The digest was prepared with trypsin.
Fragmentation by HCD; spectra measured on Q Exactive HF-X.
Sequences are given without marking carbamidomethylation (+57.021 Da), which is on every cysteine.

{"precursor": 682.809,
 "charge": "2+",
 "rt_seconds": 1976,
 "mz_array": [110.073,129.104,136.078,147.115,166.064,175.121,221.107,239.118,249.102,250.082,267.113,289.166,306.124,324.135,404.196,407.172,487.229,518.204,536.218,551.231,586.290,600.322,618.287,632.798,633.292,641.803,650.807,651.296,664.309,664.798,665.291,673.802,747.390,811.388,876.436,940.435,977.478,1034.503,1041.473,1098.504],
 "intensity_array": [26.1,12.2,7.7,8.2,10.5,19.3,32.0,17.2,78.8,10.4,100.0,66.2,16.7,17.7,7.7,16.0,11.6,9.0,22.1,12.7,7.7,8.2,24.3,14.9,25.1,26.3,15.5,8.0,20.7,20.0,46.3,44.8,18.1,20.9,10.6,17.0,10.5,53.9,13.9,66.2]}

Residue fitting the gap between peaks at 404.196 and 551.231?
The residue mass of methionine (M) with oxidation is 147.035, which matches the gap of 147.035.

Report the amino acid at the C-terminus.
The residue is arginine (R).

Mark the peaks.
y1 = 175.121, y2 = 289.166, y3 = 404.196, y4 = 551.231, y6 = 811.388, y7 = 940.435, y8 = 1041.473, y9 = 1098.504, y10++ = 618.287, b2 = 267.113, b3 = 324.135, y5-CH4SO = 600.322, y6-CH4SO = 747.390, y7-CH4SO = 876.436, y8-CH4SO = 977.478, y9-CH4SO = 1034.503, y10-CH4SO++ = 586.290, b2-H2O = 249.102, b3-H2O = 306.124, b4-H2O = 407.172, b5-H2O = 536.218, a2 = 239.118, precursor-CH4SO++ = 650.807, precursor-H2O++ = 673.802, imm(H) = 110.073

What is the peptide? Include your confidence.
EHGTEFLM[Oxidation]DNR [very strong]

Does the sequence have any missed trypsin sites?
None.